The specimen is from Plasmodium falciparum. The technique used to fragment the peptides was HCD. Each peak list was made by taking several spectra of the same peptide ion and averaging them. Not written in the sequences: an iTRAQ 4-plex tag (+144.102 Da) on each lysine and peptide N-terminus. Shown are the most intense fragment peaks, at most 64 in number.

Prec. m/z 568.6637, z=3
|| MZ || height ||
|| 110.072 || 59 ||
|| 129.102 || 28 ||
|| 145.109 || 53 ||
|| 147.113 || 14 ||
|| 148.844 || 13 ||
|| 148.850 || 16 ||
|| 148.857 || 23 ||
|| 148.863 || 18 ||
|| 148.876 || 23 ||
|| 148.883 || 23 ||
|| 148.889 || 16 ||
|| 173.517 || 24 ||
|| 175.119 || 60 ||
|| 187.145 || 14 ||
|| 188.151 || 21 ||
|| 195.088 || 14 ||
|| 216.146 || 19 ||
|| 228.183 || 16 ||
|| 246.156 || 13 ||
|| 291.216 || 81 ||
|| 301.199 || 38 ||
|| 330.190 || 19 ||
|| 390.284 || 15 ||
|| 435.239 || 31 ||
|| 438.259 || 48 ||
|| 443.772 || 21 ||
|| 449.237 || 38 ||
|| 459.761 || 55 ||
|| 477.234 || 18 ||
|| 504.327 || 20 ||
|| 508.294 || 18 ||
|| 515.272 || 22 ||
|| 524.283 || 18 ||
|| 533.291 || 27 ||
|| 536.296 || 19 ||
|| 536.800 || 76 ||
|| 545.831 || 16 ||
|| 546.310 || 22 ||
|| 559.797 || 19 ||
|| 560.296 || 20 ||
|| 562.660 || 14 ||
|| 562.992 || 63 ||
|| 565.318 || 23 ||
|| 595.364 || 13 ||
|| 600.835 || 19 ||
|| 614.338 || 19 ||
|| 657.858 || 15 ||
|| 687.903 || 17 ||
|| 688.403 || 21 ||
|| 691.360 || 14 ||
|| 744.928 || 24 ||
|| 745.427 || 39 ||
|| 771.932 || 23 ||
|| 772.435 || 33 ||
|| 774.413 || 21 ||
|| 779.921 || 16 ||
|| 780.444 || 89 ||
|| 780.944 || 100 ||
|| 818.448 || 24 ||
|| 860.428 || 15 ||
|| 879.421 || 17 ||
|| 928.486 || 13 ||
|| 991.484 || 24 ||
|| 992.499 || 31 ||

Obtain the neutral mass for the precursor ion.
Subtract 1.00728 from the m/z and multiply the result by 3: 1702.969 Da.

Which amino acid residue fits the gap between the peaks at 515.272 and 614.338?
Observed 99.066, residue mass 99.068, matched to valine (V).

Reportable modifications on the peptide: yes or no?
No, nothing to report.

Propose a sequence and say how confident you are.
ANANVKENANVK - 99%

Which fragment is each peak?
{"145.109": "cleaved tag", "188.151": "a_1", "216.146": "b_1", "291.216": "y_1", "330.190": "b_2", "390.284": "y_2", "443.772": "b_6 2+", "504.327": "y_3", "508.294": "b_7 2+", "515.272": "b_4", "545.831": "y_7 2+", "562.660": "prec-H2O 3+", "562.992": "prec-NH3 3+", "565.318": "b_8 2+", "595.364": "y_8 2+", "600.835": "b_9 2+", "614.338": "b_5", "657.858": "b_10 2+", "687.903": "y_10 2+", "688.403": "y_10 2+ M+1", "744.928": "y_11 2+", "745.427": "y_11 2+ M+1", "818.448": "y_6"}

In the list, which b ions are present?
b1, b2, b4, b5, b6, b7, b8, b9 and b10.

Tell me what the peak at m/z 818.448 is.
The signal at m/z 818.448 is annotated y_6: the last 6 residues (ENANVK), charge 1+.

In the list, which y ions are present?
y1, y2, y3, y6, y7, y8, y10 and y11.